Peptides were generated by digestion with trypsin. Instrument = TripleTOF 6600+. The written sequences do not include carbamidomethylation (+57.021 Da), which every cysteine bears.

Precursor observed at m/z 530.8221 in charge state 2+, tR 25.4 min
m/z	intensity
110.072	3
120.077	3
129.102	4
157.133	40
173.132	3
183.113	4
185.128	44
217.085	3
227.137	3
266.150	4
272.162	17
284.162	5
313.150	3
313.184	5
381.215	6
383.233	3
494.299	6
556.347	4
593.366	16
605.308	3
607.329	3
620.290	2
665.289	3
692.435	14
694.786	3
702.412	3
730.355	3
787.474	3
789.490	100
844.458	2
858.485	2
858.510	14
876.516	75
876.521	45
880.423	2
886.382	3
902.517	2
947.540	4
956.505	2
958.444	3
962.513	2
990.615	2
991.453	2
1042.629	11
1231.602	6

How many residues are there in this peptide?
Length: 10 residues.

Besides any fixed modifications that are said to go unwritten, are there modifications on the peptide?
No reportable modification.

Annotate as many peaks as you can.
129.102 -> y1-H2O; 157.133 -> a2; 185.128 -> b2; 266.150 -> internal SPV-H2O; 272.162 -> b3; 284.162 -> internal SPV; 381.215 -> y3; 383.233 -> internal SPVV; 494.299 -> y4; 556.347 -> internal PVVIF; 593.366 -> y5; 692.435 -> y6; 789.490 -> y7; 858.510 -> y8-H2O; 876.521 -> y8

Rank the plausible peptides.
ALSPVVIFSK (0.99)

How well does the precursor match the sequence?
The deviation from the calculated m/z of 530.8237 is -3.0 ppm.